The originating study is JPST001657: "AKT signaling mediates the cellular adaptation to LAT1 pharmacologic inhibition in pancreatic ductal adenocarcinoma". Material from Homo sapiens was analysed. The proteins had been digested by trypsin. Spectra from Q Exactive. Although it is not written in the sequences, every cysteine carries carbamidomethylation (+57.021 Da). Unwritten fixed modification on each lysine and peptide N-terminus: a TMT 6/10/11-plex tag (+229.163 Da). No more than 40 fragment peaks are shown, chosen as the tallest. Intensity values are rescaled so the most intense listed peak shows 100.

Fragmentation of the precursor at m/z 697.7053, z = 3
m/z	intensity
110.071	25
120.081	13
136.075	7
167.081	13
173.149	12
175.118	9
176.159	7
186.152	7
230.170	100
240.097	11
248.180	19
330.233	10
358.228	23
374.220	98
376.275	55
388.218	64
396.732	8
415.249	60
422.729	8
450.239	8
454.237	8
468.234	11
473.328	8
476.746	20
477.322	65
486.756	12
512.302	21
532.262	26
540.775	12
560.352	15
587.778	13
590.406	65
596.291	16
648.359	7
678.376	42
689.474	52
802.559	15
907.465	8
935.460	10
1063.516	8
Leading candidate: QGPPS[Phospho]PCQQLVLTK - 0.99
Calculated monoisotopic mass: 2090.1001 Da
Share of listed intensity explained: 53%
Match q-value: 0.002
Protein: Rho GTPase-activating protein 39 (ARHGAP39, Q9C0H5)
Taxon: Homo sapiens
Marked peaks:
mz,ion
376.275,y(1)
477.322,y(2)
590.406,y(3)
689.474,y(4)
802.559,y(5)
358.228,b(1)
415.249,b(2)
512.302,b(3)
678.376,b(5)-H3PO4
935.460,b(7)-H3PO4
1063.516,b(8)-H3PO4
330.233,a(1)
230.170,cleaved tag